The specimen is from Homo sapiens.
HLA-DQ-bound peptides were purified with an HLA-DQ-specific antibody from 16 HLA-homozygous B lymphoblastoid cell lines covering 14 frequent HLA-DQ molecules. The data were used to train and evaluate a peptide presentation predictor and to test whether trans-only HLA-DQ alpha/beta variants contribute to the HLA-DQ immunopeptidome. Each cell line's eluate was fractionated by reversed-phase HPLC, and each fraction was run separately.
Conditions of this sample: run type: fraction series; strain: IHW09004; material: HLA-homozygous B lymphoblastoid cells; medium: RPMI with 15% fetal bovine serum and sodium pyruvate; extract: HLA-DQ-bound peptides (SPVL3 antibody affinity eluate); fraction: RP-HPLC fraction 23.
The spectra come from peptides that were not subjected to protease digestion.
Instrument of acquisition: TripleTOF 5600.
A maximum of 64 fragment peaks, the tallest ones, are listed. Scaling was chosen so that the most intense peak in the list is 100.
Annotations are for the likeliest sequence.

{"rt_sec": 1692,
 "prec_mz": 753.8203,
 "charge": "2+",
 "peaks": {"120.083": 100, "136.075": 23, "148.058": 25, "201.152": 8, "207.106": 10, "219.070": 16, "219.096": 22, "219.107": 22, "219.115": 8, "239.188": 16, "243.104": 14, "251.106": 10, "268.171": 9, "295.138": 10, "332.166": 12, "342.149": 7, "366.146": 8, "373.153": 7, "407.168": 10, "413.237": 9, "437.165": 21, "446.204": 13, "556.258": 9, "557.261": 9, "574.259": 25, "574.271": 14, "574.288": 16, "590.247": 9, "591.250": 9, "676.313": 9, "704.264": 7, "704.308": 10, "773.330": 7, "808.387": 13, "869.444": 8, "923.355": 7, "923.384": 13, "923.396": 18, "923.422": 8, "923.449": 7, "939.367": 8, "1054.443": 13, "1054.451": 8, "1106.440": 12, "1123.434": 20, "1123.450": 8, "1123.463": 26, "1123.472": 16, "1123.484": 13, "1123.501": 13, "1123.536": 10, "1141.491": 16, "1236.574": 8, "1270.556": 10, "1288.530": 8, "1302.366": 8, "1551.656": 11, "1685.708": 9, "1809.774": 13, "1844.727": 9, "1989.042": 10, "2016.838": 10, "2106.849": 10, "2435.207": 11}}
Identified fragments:
- y1 +E, 148.058
- y2 +A, 219.096
- b3 +M[Oxidation]AL, 332.166
- b4 +N, 446.204
- b5 +Q, 574.271
- b7 +FS, 808.387
- b8 +D, 923.396
- b9 +M, 1054.443
- b10 +S, 1141.491
- b11 +F, 1288.530
- b3-CH4SO, 268.171
- b5-H2O, 556.258
- b5-NH3, 557.261
- b6-NH3, 704.308
- b10-H2O, 1123.450
- b11-H2O, 1270.556
- int. MSF, 366.146
- immonium F, 120.083
Peptide call: M[Oxidation]ALNQFSDMSFAE [0.99]
Modifications: oxidation on M1 | Explained intensity: 37% | Protein match: Pro-cathepsin H (CTSH, P09668) | Species: Homo sapiens | Measured neutral mass: 1505.626 Da | Order not fixed by the main ion series: M1-L3, F6-S7